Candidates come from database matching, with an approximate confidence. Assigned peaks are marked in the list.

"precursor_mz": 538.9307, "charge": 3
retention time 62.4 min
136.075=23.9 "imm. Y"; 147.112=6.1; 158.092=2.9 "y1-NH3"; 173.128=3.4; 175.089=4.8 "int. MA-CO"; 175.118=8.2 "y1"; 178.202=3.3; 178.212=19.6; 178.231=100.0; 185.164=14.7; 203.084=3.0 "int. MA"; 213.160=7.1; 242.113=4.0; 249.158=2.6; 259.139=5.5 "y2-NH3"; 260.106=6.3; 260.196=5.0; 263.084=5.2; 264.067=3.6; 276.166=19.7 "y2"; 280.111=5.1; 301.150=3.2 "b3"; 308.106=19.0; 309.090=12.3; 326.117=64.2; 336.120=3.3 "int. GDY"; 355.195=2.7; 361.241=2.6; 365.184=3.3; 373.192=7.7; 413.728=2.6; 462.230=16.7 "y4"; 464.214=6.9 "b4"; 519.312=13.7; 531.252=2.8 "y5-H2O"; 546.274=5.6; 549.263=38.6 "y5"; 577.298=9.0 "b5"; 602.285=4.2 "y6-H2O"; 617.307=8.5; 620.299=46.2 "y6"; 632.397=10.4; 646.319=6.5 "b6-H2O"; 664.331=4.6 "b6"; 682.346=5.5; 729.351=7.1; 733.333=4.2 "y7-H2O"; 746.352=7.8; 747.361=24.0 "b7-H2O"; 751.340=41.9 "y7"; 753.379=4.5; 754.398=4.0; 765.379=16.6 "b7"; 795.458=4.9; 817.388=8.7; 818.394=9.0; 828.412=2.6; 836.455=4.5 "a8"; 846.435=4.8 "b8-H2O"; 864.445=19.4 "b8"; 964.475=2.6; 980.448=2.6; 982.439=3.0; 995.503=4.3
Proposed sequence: KGDYLSTVMASGETR
Confidence in the match: 0.99
Could also be: -
Modified residues: none | Formula: C67H111N19O25S | Mass error: -1.0 ppm | Explained intensity: 45% | Bond coverage: 11 of 14 | Residues whose order the peaks leave open: K1-D3, G12-E13
Further peaks fit a co-eluting peptide: M[+15.9949]REIAEAYLGTTIK [z=3] - 147.11 (y1), 260.20 (y2), 519.31 (y5), 546.27 (b4), 617.31 (b5), 632.40 (y6), 746.35 (b6), 795.46 (y7), 817.39 (b7), 980.45 (b8)

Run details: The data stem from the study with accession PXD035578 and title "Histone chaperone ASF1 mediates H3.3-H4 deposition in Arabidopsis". Species: Arabidopsis thaliana. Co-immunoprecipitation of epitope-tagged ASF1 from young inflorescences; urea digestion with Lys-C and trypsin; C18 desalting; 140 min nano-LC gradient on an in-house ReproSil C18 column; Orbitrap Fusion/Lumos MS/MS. The sample: strain: Col-0; method: IP-MS, 140 min gradient, Orbitrap. Enzyme: trypsin. Peptide fragmentation: HCD.